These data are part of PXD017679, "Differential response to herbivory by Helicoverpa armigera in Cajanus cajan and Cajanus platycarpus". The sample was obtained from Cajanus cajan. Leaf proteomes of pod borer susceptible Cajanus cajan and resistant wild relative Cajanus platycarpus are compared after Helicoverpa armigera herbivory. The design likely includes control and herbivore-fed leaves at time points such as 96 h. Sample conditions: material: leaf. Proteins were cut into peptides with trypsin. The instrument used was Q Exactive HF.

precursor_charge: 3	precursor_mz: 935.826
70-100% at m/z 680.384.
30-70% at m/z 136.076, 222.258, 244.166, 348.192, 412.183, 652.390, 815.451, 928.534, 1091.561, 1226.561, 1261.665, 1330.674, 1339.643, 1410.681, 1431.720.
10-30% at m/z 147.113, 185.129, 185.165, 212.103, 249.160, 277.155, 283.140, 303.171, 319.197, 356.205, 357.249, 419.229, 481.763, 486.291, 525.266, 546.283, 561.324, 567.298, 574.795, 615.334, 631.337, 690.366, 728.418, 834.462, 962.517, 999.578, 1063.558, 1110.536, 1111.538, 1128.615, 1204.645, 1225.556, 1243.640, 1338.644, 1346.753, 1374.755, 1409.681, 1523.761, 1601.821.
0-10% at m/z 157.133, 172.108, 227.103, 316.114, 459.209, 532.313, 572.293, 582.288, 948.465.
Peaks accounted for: 147.11 = y(1); 157.13 = int(AL-CO); 172.11 = a(2); 185.13 = int(AL); 212.10 = int(PN); 244.17 = y(2); 283.14 = int(PGQ); 316.11 = int(DEA); 356.21 = b(3); 357.25 = y(3); 412.18 = int(PGQE); 459.21 = int(SLEE); 481.76 = b(9) 2+; 486.29 = y(4); 525.27 = int(PGQEL); 546.28 = b(10) 2+; 567.30 = b(5); 582.29 = int(PGQELG); 615.33 = y(5); 631.34 = b(12) 2+; 652.39 = a(6); 680.38 = b(6); 728.42 = y(6); 815.45 = y(7); 834.46 = b(8); 928.53 = y(8); 962.52 = b(9); 999.58 = y(9); 1063.56 = a(10); 1091.56 = b(10); 1128.62 = y(10); 1204.65 = b(11); 1243.64 = y(11); 1261.67 = b(12); 1330.67 = y(12); 1346.75 = a(13); 1374.76 = b(13); 1431.72 = y(13); 1601.82 = y(15)
Top hit: AQRPNIPGQELGITSDEALSLEELPK
Estimated confidence: 99%
Molecular formula: C121H201N33O43 | Share of listed intensity explained: 64% | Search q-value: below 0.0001 | Protein: Glutathione reductase (KK1_027338, A0A151S7T2) | Residues: 178-203 | Species: Cajanus cajan | Precursor neutral mass: 2804.456 Da | Order not fixed by the main ion series: A1-R3, P4-N5, P7-G8